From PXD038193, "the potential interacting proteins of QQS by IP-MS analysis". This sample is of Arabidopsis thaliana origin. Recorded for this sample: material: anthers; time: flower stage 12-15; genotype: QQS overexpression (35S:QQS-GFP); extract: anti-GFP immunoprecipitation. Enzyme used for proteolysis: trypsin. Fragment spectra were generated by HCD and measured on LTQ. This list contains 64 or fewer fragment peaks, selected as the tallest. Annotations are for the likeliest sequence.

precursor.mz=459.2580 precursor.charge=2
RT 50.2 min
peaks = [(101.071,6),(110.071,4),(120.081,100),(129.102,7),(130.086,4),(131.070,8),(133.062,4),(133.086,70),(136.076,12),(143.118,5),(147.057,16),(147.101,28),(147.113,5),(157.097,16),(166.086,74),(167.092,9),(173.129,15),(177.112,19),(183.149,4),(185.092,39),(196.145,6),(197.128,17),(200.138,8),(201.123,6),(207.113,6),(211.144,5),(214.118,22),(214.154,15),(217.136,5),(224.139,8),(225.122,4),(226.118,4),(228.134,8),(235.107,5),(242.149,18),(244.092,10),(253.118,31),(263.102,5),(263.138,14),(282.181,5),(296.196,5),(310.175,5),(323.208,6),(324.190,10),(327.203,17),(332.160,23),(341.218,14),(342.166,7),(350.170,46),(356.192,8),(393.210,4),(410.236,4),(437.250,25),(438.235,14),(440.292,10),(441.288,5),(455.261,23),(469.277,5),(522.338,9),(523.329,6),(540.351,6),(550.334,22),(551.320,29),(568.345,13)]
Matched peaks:
mz,ion
166.086,y1
253.118,y2
350.170,y3
242.149,b2
341.218,b3
455.261,b4
568.345,b5
235.107,y2-H2O
332.160,y3-H2O
224.139,b2-H2O
225.122,b2-NH3
323.208,b3-H2O
324.190,b3-NH3
437.250,b4-H2O
438.235,b4-NH3
550.334,b5-H2O
551.320,b5-NH3
101.071,a1
214.154,a2
540.351,a5
157.097,int(PS-CO)
183.149,int(IP-CO)
185.092,int(PS)
200.138,int(NI-CO)
211.144,int(IP)
214.118,int(VN)
228.134,int(NI)
327.203,int(LVN)
120.081,Imm-F
167.092,y1 isotope
Interpretation: QLVNIPSF
Reliability: almost certain, 99%
Not ruled out: nothing close
Modifications: none; Chemical formula: C43H68N10O12; Calculated monoisotopic mass: 916.5018 Da; Cleavages seen: 6 of 7; Neutral mass: 916.501 Da; Order not shown by the fragments: Q1-L2